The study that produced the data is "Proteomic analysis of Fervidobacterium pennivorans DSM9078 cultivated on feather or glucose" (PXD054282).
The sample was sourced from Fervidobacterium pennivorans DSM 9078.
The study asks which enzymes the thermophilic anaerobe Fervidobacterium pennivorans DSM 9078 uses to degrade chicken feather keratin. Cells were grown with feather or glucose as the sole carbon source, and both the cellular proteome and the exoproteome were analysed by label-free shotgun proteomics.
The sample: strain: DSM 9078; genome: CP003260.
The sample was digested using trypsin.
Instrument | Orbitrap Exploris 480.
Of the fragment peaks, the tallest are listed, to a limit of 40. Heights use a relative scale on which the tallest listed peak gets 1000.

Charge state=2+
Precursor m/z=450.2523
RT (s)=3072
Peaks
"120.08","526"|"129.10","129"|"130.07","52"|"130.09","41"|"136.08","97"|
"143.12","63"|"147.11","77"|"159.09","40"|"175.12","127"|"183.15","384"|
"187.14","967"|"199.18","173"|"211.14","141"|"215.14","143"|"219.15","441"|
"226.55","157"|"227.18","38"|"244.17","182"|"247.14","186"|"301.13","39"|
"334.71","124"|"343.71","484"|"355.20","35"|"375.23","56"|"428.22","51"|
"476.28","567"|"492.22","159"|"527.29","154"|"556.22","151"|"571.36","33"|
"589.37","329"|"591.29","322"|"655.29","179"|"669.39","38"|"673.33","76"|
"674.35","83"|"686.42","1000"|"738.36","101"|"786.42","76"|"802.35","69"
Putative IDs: {"ILNWEPK": "very likely"}
Mods: none
Formula: C43H66N10O11
Error: -1.3 ppm
Matched intensity: 11%
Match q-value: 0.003
Source protein: UDP-glucose 4-epimerase (Ferpe_1485, H9UDG1)
Neutral mass: 898.490 Da
Order not fixed by the main ion series: N3-E5
Interpreted peaks:
* 244.17 = y2
* 199.18 = a2
* 129.10 = y1-H2O
* 147.11 = y1
* 673.33 = y5
* 786.42 = y6
* 130.09 = y1-NH3
* 159.09 = Imm-W
* 227.18 = b2
* 355.20 = y3-H2O